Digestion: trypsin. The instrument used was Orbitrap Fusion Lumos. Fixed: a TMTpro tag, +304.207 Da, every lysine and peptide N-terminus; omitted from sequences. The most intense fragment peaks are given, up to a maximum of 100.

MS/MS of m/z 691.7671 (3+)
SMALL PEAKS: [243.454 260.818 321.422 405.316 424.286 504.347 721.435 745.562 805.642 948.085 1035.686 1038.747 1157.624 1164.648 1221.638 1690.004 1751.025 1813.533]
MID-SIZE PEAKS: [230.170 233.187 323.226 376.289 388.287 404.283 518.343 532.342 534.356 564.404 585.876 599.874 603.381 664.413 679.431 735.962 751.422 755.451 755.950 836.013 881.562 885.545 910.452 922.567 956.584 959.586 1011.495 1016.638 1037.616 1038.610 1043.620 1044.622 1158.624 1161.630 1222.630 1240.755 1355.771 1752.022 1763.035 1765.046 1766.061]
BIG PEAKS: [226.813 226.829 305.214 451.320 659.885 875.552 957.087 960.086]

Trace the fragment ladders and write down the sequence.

At charge 3+, a precursor m/z of 691.7671 gives a neutral mass of 2072.279 Da.

y series, reading in from the C-terminus, initial value water plus a proton (19.018):
y1 451.320: +432.302 = K(+304.21)
y2 564.404: +113.084 = L/I
y3 679.431: +115.027 = D
y5 875.552: +196.121 = perhaps P + V (order unknown)
y6 1038.610: +163.058 = Y
Intact peptide (MH+) less the final y ion: 1034.68 = a gap of unknown composition

Take a proton (1.007) as the start and read the b series from the N-terminus:
b1 404.283: +403.276 = V with the terminal +304.21
b2 532.342: +128.059 = Q
b3 603.381: +71.039 = A
b4 1035.686: +432.305 = K(+304.21)

Together the steps give VQAKY[196.121]DLK, with each open stretch written as its mass. L stands for leucine or isoleucine, which have the same mass.

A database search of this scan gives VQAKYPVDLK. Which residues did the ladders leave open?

- PV: calculated 196.121, observed 196.121
The peptide's calculated mass is 2072.282 Da.

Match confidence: 99%
Matched peaks: 305.214 intact tag, 376.289 a1, 404.283 b1, 451.320 y1, 504.347 a2, 518.343 b4^2, 532.342 b2, 564.404 y2, 599.874 b5^2, 603.381 b3, 679.431 y3, 735.962 y7^2, 755.451 b8^2, 755.950 b8^2 M+1, 875.552 y5, 1035.686 b4, 1038.610 y6